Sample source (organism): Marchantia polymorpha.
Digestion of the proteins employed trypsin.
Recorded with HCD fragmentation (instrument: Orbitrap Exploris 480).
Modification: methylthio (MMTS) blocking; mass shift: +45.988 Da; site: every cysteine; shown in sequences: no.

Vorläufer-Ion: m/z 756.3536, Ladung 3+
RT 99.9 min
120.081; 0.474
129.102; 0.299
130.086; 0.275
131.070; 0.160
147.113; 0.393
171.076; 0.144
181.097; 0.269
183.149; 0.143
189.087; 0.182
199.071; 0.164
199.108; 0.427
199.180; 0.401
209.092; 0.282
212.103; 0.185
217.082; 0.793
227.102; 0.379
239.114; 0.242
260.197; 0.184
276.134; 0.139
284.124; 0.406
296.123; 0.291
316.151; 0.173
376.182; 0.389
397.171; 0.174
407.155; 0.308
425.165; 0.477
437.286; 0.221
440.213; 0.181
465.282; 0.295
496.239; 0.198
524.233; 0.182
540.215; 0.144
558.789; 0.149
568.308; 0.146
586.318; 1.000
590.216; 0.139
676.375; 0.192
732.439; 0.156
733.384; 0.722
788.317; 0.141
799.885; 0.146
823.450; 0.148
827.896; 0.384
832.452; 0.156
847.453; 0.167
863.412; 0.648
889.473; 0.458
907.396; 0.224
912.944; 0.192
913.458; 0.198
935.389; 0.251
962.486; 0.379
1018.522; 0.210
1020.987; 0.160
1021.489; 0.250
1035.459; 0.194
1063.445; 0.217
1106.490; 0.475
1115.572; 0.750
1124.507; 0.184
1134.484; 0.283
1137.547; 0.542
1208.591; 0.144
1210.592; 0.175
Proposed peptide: EPSEVAGGGFQAPEGVFPLGGDK with a sodium ion in place of a proton (+21.982 Da); the site is not settled, probability 90%
From protein: non-specific serine/threonine protein kinase (AXG93_2587s1380, A0A176WSA1)
Position in protein: 189-211
Species: Marchantia polymorpha
Precursor neutral mass: 2266.039 Da
Annotation: 147.11 = y1, 376.18 = y4, 586.32 = y6, 733.38 = y7, 832.45 = y8, 889.47 = y9, 1137.55 = y11, 1208.59 = y12, 827.90 = y17(2+), 863.41 = y18(2+), 912.94 = y19(2+), 1020.99 = y21(2+), 227.10 = b2, 129.10 = y1-H2O, 130.09 = y1-NH3, 568.31 = y6-H2O, 209.09 = b2-H2O, 296.12 = b3-H2O, 425.17 = b4-H2O, 524.23 = b5-H2O, 199.11 = a2, 189.09 = internal SE-CO, 199.07 = internal SE-H2O, 217.08 = internal SE, 276.13 = internal FQ, 316.15 = internal SEV, 440.21 = internal PLGGD, 120.08 = F immonium, 1021.49 = y21(2+) isotope